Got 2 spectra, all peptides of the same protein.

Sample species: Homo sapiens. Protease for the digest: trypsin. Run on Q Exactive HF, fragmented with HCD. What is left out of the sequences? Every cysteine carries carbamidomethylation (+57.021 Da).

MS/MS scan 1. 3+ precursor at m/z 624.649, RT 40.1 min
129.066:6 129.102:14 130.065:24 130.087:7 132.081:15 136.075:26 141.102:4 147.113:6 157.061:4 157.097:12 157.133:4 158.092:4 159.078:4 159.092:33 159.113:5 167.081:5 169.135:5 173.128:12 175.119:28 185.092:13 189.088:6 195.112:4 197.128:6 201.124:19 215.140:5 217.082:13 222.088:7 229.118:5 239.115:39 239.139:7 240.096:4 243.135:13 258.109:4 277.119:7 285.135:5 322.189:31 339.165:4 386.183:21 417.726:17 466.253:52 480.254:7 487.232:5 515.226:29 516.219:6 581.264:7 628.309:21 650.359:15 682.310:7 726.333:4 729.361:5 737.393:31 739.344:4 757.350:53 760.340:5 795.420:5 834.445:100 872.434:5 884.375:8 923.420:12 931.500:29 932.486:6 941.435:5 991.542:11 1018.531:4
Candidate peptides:
* THFELEPSPPSGLGFTR (confidence 99%)
Peak annotations:
129.066 6 ?
129.102 14 ?
130.065 24 ?
130.087 7 ?
132.081 15 ?
136.075 26 ?
141.102 4 ?
147.113 6 ?
157.061 4 ?
157.097 12 int(PS-CO)
157.133 4 ?
158.092 4 y1-NH3
159.078 4 ?
159.092 33 ?
159.113 5 ?
167.081 5 int(PS-H2O)
169.135 5 ?
173.128 12 ?
175.119 28 y1
185.092 13 int(PS)
189.088 6 ?
195.112 4 int(PP)
197.128 6 ?
201.124 19 ?
215.140 5 int(EL-CO)
217.082 13 ?
222.088 7 ?
229.118 5 ?
239.115 39 b2
239.139 7 ?
240.096 4 ?
243.135 13 int(EL)
258.109 4 ?
277.119 7 int(FE)
285.135 5 int(HF)
322.189 31 ?
339.165 4 int(PPSG)
386.183 21 b3
417.726 17 y8++
466.253 52 y9++
480.254 7 y4
487.232 5 a4
515.226 29 b4
516.219 6 ?
581.264 7 ?
628.309 21 b5
650.359 15 y6
682.310 7 ?
726.333 4 ?
729.361 5 a6
737.393 31 y7
739.344 4 b6-H2O
757.350 53 b6
760.340 5 ?
795.420 5 ?
834.445 100 y8
872.434 5 ?
884.375 8 ?
923.420 12 b8-H2O
931.500 29 y9
932.486 6 ?
941.435 5 b8
991.542 11 ?
1018.531 4 y10

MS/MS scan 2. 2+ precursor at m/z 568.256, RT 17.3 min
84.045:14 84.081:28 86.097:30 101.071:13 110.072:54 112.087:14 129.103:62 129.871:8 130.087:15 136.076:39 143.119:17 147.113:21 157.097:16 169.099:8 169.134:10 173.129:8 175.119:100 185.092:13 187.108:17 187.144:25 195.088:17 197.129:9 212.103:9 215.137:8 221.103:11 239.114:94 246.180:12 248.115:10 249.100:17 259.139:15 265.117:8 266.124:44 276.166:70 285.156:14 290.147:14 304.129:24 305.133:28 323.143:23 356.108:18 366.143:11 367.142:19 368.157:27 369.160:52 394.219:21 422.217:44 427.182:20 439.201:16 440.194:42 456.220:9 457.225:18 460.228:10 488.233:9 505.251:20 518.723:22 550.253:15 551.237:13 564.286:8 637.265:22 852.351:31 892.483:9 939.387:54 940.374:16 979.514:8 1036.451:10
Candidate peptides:
* VPSSQSMEDR (confidence 99%)
Peak annotations:
84.045 14 imm(E-H2O)
84.081 28 ?
86.097 30 ?
101.071 13 imm(Q)
110.072 54 ?
112.087 14 imm(R-NH3)
129.103 62 ?
129.871 8 ?
130.087 15 ?
136.076 39 ?
143.119 17 ?
147.113 21 ?
157.097 16 ?
169.099 8 ?
169.134 10 a2
173.129 8 ?
175.119 100 y1
185.092 13 ?
187.108 17 ?
187.144 25 ?
195.088 17 ?
197.129 9 b2
212.103 9 ?
215.137 8 ?
221.103 11 ?
239.114 94 ?
246.180 12 ?
248.115 10 ?
249.100 17 ?
259.139 15 ?
265.117 8 ?
266.124 44 ?
276.166 70 ?
285.156 14 ?
290.147 14 y2
304.129 24 ?
305.133 28 ?
323.143 23 ?
356.108 18 ?
366.143 11 ?
367.142 19 ?
368.157 27 ?
369.160 52 ?
394.219 21 ?
422.217 44 ?
427.182 20 ?
439.201 16 ?
440.194 42 ?
456.220 9 ?
457.225 18 ?
460.228 10 ?
488.233 9 ?
505.251 20 ?
518.723 22 y9++
550.253 15 ?
551.237 13 ?
564.286 8 ?
637.265 22 y5
852.351 31 y7
892.483 9 ?
939.387 54 y8
940.374 16 ?
979.514 8 ?
1036.451 10 y9

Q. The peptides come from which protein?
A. Tight junction protein ZO-3 (TJP3, O95049).

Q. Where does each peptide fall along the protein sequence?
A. VPSSQSMEDR (366-375), THFELEPSPPSGLGFTR (482-498).

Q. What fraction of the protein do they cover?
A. The protein has 919 residues and they cover 27 of them (3%).